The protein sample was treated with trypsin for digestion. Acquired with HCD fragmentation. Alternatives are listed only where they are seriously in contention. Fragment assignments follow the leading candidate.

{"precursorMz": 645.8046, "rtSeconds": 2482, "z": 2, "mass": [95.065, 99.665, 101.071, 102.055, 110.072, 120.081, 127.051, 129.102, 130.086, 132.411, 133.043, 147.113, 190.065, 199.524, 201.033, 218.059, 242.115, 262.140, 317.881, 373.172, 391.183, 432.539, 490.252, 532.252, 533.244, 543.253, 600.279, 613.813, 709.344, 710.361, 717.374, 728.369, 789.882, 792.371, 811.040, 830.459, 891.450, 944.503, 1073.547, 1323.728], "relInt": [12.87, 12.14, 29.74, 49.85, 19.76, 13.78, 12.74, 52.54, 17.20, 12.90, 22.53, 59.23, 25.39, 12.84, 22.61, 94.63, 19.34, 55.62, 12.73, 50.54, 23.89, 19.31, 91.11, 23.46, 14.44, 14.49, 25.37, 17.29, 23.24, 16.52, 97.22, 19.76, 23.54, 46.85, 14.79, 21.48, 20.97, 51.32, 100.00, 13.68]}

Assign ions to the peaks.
{"147.113": "y1 +K", "262.140": "y2 +D", "391.183": "y3 +Q(deam)", "490.252": "y4 +V", "717.374": "y6 +NI", "830.459": "y7 +L", "944.503": "y8 +N", "1073.547": "y9 +E", "218.059": "b2 +GC(cam)", "129.102": "y1-H2O", "130.086": "y1-NH3", "373.172": "y3-H2O", "190.065": "a2", "102.055": "immonium E", "133.043": "immonium C(cam)"}

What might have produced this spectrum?
  GC(cam)ENLNIVQ(deam)DK [firm, 99%]